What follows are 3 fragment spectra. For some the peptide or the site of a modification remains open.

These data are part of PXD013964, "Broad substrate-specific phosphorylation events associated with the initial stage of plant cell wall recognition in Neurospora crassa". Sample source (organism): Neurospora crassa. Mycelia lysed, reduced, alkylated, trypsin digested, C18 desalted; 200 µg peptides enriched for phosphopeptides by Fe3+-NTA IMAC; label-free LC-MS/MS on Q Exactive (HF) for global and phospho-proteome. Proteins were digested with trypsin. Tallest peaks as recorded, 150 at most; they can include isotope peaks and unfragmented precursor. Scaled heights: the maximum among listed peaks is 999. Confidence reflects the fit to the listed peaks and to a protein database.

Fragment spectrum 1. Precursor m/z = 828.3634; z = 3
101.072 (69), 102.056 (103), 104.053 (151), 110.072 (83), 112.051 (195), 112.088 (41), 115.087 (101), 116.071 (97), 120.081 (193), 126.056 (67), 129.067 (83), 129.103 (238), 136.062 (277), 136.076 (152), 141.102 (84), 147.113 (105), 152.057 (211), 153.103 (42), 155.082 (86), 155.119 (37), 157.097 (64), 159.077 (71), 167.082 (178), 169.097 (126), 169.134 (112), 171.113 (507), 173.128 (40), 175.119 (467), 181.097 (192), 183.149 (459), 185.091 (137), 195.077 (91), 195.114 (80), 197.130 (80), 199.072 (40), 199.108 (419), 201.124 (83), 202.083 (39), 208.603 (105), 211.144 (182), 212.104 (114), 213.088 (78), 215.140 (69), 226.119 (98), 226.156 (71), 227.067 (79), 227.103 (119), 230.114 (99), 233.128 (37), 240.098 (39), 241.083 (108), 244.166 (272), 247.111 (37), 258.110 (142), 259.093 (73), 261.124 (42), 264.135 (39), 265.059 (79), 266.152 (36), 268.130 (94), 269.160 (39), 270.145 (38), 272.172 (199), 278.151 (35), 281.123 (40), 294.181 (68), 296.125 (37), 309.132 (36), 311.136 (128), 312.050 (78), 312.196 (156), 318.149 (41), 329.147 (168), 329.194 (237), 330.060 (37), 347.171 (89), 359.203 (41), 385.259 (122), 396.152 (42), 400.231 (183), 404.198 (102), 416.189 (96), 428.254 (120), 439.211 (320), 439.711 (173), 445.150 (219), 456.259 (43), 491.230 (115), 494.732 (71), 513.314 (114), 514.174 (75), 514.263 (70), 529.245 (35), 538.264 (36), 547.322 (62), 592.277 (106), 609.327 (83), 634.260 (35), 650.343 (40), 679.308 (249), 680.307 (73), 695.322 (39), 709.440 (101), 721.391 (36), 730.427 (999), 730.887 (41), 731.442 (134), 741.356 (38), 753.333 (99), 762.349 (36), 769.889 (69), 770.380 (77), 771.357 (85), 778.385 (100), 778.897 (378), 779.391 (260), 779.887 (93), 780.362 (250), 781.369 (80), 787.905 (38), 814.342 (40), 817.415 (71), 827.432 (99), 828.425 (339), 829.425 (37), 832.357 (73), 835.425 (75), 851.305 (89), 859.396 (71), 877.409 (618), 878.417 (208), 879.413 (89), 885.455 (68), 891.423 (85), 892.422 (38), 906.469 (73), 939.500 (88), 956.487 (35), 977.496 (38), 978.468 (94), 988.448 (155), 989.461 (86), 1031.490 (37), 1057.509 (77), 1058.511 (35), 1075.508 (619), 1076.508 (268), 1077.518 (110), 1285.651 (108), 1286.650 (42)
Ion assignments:
m/z 175.12: y1
m/z 650.34: y6
m/z 721.39: y7
m/z 835.43: y8
m/z 906.47: y9
m/z 977.50: y10
m/z 753.33: y14++
m/z 832.36: y16++
m/z 159.08: b2
m/z 329.19: y3-H2O
m/z 266.15: y5-H2O++
m/z 817.42: y8-H2O
m/z 269.16: b3-H2O
m/z 270.15: b3-NH3
m/z 634.26: b6-H2O
m/z 102.06: E immonium
m/z 112.09: R-NH3 immonium
m/z 120.08: F immonium
Candidate peptides: {"ASKPS(ph)TPATGT(ph)FAEAANATTTTAR": "30%", "ASKPST(ph)PATGT(ph)FAEAANATTTTAR": "20%", "ASKPS(ph)T(ph)PATGTFAEAANATTTTAR": "20%", "ASKPS(ph)TPAT(ph)GTFAEAANATTTTAR": "5%"}

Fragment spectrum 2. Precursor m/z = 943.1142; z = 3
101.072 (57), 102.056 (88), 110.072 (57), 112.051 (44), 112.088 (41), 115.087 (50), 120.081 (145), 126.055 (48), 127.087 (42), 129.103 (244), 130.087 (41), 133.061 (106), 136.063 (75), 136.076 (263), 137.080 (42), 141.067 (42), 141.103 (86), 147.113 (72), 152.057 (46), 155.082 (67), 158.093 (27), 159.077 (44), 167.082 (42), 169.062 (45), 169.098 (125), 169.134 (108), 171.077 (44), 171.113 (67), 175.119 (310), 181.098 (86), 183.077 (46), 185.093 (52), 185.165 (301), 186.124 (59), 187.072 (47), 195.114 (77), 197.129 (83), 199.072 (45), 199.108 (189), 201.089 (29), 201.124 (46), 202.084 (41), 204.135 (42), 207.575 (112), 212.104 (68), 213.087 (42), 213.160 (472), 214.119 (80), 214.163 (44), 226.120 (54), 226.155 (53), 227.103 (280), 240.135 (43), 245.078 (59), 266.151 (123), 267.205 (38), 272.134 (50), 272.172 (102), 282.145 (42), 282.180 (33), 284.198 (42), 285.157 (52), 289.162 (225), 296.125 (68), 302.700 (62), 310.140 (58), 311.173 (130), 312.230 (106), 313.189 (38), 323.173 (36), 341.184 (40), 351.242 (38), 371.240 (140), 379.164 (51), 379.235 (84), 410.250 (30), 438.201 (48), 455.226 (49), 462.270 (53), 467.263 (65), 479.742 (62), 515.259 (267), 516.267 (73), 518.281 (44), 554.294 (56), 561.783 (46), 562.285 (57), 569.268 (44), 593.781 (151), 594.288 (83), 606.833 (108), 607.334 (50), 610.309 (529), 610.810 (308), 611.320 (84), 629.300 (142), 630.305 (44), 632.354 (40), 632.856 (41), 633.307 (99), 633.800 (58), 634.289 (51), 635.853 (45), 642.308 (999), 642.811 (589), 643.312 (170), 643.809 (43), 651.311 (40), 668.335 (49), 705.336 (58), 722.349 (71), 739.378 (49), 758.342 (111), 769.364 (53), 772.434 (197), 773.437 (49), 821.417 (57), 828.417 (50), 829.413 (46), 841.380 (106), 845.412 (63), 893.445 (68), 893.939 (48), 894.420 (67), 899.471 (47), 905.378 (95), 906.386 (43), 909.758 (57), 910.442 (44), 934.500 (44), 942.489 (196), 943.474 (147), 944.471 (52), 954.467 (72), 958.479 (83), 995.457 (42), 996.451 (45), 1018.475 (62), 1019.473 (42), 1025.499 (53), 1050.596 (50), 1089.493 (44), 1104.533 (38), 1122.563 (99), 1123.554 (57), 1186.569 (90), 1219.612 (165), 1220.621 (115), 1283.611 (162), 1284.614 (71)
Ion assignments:
m/z 175.12: y1
m/z 289.16: y2
m/z 515.26: y4
m/z 629.30: y5
m/z 758.34: y6
m/z 905.38: y7
m/z 1018.48: y8
m/z 1089.49: y9
m/z 593.78: y10++
m/z 1283.61: y11
m/z 642.31: y11++
m/z 213.16: b2
m/z 312.23: b3
m/z 1050.60: b11
m/z 158.09: y1-NH3
m/z 272.13: y2-NH3
m/z 841.38: y7-CH4SO
m/z 954.47: y8-CH4SO
m/z 1025.50: y9-CH4SO
m/z 1122.56: y10-CH4SO
m/z 561.78: y10-CH4SO++
m/z 1219.61: y11-CH4SO
m/z 610.31: y11-CH4SO++
m/z 633.31: y11-H2O++
m/z 633.80: y11-NH3++
m/z 934.50: b10-NH3
m/z 185.17: a2
m/z 266.15: internal-PPA
m/z 282.18: internal-PAL
m/z 284.20: internal-LVA
m/z 285.16: internal-VAN
m/z 311.17: internal-PVN
m/z 313.19: internal-VNV
m/z 341.18: internal-SGPV
m/z 379.24: internal-PPAL
m/z 102.06: E immonium
m/z 112.09: R-NH3 immonium
m/z 214.16: b2 isotope
m/z 516.27: y4 isotope
m/z 562.29: y10-CH4SO++ isotope
m/z 594.29: y10++ isotope
m/z 610.81: y11-CH4SO++ isotope
m/z 630.31: y5 isotope
m/z 642.81: y11++ isotope
m/z 643.31: y11++ 2nd isotope
m/z 643.81: y11++ 3rd isotope
m/z 906.39: y7 isotope
m/z 1019.47: y8 isotope
m/z 1220.62: y11-CH4SO isotope
m/z 1284.61: y11 isotope
Candidate peptides: {"VLVANSGPVNVST(ph)PEPPALM(ox)ENPENR": "70%", "VLVANSGPVNVS(ph)TPEPPALM(ox)ENPENR": "25%", "VLVANS(ph)GPVNVSTPEPPALM(ox)ENPENR": "5%"}

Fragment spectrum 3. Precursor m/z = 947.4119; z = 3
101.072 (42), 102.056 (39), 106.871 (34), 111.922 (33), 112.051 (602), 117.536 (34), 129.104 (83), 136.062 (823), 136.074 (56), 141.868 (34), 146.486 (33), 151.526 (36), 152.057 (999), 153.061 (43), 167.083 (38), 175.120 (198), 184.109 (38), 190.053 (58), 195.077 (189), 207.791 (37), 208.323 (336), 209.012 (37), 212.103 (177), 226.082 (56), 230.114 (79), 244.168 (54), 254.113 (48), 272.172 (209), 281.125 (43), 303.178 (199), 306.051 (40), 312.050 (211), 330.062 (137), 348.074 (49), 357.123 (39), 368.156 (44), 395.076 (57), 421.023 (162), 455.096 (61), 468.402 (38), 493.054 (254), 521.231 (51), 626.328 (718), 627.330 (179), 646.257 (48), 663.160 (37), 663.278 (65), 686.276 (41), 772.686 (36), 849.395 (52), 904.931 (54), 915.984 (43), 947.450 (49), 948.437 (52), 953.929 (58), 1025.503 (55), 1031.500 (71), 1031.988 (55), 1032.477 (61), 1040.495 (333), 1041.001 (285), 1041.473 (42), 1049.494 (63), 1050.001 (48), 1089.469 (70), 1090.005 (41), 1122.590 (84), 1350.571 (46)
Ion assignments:
m/z 175.12: y1
m/z 303.18: y2
m/z 626.33: y5
m/z 953.93: y17++
m/z 212.10: b2
m/z 663.28: b6
m/z 1025.50: y9-H3PO4
m/z 1350.57: y12-H2O
m/z 904.93: y17-H3PO4++
m/z 1040.50: y20-H3PO4++
m/z 195.08: b2-NH3
m/z 281.13: b3-H2O
m/z 368.16: b4-H2O
m/z 646.26: b6-NH3
m/z 184.11: a2
m/z 101.07: Q immonium
m/z 102.06: E immonium
m/z 136.07: Y immonium
m/z 627.33: y5 isotope
m/z 1041.00: y20-H3PO4++ isotope
Candidate peptides: {"NPSSNYPSSPQQQGGTSSRSS(ph)PPEQR": "50%", "NPSSNYPSSPQQQGGTSSRS(ph)SPPEQR": "10%", "NPSSNYPSSPQQQGGTSS(ph)RSSPPEQR": "10%", "NPSSNYPSSPQQQGGTS(ph)SRSSPPEQR": "10%"}